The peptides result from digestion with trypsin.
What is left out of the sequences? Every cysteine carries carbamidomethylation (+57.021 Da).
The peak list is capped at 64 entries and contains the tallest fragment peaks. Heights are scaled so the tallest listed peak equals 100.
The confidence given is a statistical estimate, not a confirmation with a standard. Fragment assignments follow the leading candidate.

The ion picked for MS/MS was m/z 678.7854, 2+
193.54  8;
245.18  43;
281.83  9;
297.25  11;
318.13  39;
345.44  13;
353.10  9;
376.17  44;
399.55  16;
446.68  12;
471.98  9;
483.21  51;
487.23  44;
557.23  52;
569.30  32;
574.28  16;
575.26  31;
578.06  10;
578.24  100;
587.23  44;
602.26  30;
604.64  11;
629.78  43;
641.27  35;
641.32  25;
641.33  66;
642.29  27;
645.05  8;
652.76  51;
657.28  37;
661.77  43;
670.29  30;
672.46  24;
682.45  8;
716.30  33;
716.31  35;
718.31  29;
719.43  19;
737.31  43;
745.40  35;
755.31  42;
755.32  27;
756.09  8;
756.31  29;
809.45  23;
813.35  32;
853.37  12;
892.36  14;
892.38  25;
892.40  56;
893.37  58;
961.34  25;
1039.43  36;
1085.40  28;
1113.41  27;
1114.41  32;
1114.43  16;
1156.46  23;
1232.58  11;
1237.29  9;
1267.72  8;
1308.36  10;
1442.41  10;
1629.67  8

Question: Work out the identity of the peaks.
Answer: 318.13 (b3), 446.68 (y7++), 602.26 (b5), 641.27 (y5), 716.30 (b6), 755.31 (y6), 813.35 (b7), 892.36 (y7), 1039.43 (y8), 1113.41 (b9), 1114.41 (b9 iso1)

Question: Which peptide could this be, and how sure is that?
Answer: TTDFHNPGY[Phospho]PK - secure, 99%

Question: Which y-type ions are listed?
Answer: y5, y6, y7 and y8.